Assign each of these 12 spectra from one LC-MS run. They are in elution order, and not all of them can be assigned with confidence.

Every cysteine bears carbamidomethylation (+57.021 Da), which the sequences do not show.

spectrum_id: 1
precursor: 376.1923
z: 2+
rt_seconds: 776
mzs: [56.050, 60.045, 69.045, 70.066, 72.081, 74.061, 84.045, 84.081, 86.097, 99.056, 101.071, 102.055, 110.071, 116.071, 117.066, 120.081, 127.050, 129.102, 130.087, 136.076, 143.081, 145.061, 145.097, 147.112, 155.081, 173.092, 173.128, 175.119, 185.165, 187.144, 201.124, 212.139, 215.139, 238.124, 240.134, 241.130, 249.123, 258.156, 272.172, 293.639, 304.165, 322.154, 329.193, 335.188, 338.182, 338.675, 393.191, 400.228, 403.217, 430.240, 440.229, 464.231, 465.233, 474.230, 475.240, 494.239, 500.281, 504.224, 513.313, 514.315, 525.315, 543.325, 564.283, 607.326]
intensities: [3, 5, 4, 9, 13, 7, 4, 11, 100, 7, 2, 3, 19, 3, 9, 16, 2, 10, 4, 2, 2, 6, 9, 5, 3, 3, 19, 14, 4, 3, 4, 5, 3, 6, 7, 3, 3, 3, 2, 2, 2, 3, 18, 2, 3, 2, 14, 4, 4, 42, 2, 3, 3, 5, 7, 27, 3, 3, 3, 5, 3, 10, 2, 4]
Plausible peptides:
1. GSLTAM[Oxidation]R (moderate, 80%)
Assignments: 60.045: S immonium, 74.061: T immonium, 86.097: L/I immonium, 117.066: a2, 127.050: b2-H2O, 145.061: b2, 175.119: y1, 240.134: b3-H2O, 258.156: y2-CH4SO, 304.165: y5++, 322.154: y2, 329.193: y3-CH4SO, 338.675: y6-H2O++, 393.191: y3, 430.240: y4-CH4SO, 494.239: y4, 543.325: y5-CH4SO, 607.326: y5

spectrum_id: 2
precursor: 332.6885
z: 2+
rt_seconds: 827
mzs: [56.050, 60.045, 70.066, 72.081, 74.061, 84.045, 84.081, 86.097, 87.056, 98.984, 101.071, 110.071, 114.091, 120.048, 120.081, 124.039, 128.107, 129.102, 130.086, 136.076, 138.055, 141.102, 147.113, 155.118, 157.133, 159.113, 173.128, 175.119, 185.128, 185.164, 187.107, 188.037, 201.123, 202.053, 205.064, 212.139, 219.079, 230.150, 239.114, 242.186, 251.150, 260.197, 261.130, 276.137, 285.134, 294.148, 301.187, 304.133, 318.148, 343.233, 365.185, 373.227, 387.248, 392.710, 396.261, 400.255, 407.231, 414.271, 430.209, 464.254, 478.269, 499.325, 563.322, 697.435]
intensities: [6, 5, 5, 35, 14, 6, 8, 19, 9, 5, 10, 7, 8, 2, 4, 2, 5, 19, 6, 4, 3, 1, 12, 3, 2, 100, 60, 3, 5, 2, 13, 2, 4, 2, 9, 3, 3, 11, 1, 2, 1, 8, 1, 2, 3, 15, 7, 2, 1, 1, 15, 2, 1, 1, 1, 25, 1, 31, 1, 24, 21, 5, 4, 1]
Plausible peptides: not identified

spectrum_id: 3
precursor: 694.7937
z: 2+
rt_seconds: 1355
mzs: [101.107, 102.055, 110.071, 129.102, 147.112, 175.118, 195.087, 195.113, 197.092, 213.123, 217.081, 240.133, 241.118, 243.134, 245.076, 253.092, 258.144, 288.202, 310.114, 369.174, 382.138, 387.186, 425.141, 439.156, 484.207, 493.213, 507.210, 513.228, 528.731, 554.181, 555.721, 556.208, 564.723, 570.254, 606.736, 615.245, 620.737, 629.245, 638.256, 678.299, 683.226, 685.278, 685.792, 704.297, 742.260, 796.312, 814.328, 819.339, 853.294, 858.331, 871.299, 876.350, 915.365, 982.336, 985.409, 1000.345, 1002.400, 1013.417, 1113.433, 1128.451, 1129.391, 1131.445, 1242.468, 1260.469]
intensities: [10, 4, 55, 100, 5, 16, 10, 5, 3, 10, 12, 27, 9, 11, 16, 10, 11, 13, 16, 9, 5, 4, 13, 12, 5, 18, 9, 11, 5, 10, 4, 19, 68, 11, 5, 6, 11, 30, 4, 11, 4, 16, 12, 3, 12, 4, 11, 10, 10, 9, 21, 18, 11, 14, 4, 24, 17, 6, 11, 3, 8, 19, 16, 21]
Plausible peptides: unknown

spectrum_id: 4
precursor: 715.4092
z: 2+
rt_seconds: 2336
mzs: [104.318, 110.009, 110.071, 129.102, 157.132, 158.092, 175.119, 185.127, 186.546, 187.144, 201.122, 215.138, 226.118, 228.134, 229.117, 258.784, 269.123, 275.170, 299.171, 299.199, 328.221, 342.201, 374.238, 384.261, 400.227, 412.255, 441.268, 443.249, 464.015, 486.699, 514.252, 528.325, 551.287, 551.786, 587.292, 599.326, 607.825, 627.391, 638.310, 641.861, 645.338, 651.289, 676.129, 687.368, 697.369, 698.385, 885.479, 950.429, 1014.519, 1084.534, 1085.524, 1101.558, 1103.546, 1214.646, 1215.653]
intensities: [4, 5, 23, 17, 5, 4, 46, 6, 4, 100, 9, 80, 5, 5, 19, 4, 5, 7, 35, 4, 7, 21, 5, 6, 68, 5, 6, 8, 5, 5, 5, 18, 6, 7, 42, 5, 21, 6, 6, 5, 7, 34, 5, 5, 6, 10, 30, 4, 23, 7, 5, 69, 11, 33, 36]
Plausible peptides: no confident match

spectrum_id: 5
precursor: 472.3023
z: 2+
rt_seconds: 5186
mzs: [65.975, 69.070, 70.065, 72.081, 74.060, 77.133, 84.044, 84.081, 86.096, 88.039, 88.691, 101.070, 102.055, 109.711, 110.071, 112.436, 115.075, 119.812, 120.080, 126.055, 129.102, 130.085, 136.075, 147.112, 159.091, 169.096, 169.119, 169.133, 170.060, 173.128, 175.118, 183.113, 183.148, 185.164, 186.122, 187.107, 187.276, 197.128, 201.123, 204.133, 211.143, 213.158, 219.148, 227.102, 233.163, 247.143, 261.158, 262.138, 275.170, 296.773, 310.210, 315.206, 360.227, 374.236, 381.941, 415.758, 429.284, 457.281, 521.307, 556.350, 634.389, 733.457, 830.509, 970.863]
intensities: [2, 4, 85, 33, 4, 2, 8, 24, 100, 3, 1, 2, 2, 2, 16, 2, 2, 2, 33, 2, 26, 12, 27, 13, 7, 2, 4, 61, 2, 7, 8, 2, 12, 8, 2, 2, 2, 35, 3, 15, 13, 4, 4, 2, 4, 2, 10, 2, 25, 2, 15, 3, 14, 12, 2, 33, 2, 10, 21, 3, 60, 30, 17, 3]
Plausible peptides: unidentified

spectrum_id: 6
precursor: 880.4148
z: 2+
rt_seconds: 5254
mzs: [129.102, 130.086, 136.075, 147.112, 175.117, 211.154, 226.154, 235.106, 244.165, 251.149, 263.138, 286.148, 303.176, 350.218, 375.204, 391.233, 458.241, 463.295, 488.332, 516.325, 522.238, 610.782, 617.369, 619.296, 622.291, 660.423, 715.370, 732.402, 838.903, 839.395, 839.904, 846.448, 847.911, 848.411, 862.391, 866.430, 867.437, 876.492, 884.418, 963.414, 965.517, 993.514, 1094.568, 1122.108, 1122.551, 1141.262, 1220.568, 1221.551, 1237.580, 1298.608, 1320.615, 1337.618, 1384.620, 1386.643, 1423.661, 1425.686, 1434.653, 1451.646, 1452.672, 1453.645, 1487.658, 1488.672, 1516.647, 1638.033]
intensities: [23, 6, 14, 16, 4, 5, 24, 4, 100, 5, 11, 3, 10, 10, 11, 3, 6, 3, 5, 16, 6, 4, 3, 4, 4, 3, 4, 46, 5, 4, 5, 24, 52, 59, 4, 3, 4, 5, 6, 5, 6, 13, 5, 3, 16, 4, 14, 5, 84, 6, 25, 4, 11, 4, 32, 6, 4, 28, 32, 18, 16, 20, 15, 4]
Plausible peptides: unassigned
A peptide near this m/z would explain some peaks: RVFITDNFEDM[Oxidation]MPK (2+, m/z 879.91): 147.112: y1, 244.165: y2, 375.204: y3, 516.325: b4, 522.238: y4, 732.402: b6, 846.448: b7, 993.514: b8, 1122.551: b9, 1237.580: b10, 1384.620: b11

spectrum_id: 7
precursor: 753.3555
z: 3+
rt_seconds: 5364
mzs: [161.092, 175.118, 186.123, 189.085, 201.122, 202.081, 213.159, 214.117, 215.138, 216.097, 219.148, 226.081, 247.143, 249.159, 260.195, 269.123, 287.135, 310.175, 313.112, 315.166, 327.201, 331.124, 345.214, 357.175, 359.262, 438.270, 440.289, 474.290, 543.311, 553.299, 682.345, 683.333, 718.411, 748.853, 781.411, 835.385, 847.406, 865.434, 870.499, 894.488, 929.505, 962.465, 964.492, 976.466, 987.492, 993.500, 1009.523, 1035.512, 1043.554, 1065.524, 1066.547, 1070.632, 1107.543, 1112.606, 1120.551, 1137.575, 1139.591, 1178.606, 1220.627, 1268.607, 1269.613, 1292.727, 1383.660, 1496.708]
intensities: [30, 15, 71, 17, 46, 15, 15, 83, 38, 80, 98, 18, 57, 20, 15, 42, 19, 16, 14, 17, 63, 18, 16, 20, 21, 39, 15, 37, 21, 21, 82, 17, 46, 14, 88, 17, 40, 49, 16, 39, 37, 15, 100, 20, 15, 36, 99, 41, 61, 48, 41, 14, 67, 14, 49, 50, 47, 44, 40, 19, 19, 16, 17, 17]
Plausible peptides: unidentified

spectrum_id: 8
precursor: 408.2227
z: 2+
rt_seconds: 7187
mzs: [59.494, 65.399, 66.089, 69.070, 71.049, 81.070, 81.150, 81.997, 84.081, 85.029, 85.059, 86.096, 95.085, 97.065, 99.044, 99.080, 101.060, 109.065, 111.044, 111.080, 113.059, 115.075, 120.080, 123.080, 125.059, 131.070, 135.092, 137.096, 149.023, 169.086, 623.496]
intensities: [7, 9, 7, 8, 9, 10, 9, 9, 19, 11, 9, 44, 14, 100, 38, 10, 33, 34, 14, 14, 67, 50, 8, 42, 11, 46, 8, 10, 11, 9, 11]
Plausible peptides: no confident match

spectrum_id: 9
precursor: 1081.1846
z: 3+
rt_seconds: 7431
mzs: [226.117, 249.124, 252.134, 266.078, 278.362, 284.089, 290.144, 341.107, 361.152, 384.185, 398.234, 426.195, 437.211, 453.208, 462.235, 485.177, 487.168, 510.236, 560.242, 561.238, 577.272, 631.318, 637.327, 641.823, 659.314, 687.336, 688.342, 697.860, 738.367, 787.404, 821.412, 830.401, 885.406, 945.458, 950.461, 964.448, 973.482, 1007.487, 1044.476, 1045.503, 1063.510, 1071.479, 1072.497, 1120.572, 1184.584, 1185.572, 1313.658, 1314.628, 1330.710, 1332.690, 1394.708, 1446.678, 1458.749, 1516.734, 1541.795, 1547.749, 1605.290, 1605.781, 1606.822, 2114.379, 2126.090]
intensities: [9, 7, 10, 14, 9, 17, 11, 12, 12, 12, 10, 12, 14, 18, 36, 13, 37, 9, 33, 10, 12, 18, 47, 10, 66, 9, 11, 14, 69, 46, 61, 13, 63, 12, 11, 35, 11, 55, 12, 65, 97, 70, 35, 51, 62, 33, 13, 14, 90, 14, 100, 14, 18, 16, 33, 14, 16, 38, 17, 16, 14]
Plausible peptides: unidentified

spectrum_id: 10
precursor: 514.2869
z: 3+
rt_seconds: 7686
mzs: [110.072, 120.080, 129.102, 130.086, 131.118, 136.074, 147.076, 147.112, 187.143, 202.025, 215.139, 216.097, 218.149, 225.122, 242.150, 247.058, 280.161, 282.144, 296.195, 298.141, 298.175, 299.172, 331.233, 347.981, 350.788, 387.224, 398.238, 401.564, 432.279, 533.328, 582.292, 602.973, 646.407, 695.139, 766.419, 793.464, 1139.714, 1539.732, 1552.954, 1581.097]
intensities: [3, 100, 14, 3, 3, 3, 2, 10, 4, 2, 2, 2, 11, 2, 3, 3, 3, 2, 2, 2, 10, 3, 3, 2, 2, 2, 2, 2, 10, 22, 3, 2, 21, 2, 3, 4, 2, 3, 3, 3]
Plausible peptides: unassigned

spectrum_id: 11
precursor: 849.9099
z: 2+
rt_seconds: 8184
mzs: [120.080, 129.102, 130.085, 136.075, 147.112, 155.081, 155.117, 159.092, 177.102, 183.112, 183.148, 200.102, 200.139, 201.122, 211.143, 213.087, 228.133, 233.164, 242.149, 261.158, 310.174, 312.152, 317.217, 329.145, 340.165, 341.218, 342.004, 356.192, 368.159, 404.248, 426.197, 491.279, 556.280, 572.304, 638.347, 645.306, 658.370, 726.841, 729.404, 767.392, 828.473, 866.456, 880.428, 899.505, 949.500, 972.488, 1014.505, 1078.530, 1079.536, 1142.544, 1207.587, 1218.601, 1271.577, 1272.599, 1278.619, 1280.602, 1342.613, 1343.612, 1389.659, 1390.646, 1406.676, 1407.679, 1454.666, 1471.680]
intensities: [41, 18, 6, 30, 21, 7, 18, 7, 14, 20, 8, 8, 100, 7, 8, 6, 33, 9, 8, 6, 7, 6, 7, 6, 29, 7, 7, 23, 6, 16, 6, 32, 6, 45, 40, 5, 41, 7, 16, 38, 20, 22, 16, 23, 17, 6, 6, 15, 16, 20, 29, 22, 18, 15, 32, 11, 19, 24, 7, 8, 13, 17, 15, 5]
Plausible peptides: unknown
A peptide near this m/z would explain some peaks: NIQAEEM[Oxidation]VEFSSGLK (2+, m/z 849.41): 147.112: y1, 228.133: b2, 317.217: y3, 356.192: b3, 404.248: y4, 491.279: y5, 638.347: y6, 767.392: y7, 866.456: y8, 1142.544: y10, 1271.577: y11, 1342.613: y12

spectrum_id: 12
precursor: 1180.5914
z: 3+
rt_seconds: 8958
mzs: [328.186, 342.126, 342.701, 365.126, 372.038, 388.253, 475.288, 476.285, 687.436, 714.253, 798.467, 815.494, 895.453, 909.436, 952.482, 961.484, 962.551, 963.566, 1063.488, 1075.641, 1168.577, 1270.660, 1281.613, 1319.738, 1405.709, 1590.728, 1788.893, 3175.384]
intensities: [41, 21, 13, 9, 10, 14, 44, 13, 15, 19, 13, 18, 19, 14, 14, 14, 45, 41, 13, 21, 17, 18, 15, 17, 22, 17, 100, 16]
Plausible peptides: no confident match

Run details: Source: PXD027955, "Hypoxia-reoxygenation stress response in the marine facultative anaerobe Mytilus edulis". Organism(s): Mytilus edulis. Digestion: trypsin. The peptides were measured on Q Exactive.